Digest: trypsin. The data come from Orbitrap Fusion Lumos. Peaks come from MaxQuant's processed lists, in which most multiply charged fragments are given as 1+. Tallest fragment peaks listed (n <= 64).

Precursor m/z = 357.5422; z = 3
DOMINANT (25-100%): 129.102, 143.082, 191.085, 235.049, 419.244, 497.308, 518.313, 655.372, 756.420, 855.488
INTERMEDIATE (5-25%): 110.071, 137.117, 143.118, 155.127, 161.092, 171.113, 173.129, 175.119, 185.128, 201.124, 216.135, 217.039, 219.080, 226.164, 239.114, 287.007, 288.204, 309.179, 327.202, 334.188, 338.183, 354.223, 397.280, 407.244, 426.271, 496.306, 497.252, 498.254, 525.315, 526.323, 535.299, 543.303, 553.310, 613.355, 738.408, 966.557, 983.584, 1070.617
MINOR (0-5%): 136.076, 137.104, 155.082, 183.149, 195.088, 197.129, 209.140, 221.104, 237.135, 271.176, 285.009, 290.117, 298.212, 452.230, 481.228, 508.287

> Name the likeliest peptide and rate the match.
SKVTHVMIR (0.99)

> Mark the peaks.
175.119 [y1], 288.204 [y2], 419.244 [y3], 518.313 [y4], 655.372 [y5], 756.420 [y6], 855.488 [y7], 983.584 [y8], 216.135 [b2], 553.310 [b5], 271.176 [y2-NH3], 738.408 [y6-H2O], 966.557 [y8-NH3], 535.299 [b5-H2O], 525.315 [a5], 1070.617 [parent], 173.129 [int(VT-CO)], 201.124 [int(VT)], 209.140 [int(HV-CO)], 221.104 [int(TH-H2O)], 237.135 [int(HV)], 239.114 [int(TH)], 338.183 [int(VTH)], 110.071 [immonium H]